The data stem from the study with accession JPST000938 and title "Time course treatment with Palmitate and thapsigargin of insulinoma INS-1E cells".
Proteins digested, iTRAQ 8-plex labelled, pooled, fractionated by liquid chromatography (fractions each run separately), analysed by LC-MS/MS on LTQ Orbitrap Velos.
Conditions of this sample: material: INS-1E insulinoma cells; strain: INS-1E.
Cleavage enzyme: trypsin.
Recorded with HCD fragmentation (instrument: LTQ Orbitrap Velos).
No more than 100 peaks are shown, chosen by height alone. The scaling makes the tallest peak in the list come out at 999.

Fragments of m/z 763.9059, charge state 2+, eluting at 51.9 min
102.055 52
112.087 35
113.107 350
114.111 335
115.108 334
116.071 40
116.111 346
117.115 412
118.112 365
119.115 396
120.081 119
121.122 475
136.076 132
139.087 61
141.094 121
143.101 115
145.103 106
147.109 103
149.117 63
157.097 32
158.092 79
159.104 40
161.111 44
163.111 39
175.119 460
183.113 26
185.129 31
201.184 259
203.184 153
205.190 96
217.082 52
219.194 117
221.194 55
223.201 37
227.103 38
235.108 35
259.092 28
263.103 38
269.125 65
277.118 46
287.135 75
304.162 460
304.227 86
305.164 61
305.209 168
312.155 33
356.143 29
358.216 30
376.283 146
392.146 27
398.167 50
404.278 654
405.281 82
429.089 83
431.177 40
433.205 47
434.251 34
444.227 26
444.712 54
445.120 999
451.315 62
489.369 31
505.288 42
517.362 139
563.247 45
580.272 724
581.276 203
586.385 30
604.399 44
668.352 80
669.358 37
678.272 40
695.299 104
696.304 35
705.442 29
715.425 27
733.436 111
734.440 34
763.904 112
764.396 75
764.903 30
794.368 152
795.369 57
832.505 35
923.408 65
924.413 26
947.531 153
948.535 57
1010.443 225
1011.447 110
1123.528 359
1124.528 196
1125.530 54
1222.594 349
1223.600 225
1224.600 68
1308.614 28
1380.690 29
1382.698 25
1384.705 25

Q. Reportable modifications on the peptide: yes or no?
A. Yes; an iTRAQ 8-plex tag on the N-terminus.

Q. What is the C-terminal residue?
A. The residue is arginine (R).

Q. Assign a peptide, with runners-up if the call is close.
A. [iTRAQ8plex]-VLSEVDFEER
Assignment confidence: very strong, 99%

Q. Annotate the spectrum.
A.
- y1, 175.12
- y2, 304.16
- y3, 433.21
- y4, 580.27
- y5, 695.30
- y6, 794.37
- y7, 923.41
- y8, 1010.44
- y9, 1123.53
- b1, 404.28
- b2, 517.36
- b3, 604.40
- b4, 733.44
- b5, 832.51
- b6, 947.53
- y1-17, 158.09
- y2-17, 287.14
- y4-17, 563.25
- y5-17, 678.27
- b3-18, 586.39
- b4-18, 715.43
- a1, 376.28
- a2, 489.37
- a4, 705.44
- parent^2+, 763.90
- internal SE, 217.08
- internal DF-28, 235.11
- internal EE, 259.09
- internal DF, 263.10
- internal FE, 277.12
- internal DFE, 392.15
- internal SEVD, 431.18
- E immonium, 102.06
- R-17 immonium, 112.09
- tag ion, 305.21
- reporter ion, 113.11
- reporter ion, 114.11
- reporter ion, 115.11
- reporter ion, 116.11
- reporter ion, 117.12
- reporter ion, 118.11
- reporter ion, 119.12
- reporter ion, 121.12
- y2 M+1, 305.16
- b1 M+1, 405.28
- y4 M+1, 581.28
- y5 M+1, 696.30
- b4 M+1, 734.44
- parent^2+ M+1, 764.40
- parent^2+ M+2, 764.90
- y6 M+1, 795.37
- y7 M+1, 924.41
- b6 M+1, 948.54
- y8 M+1, 1011.45
- y9 M+1, 1124.53
- y9 M+2, 1125.53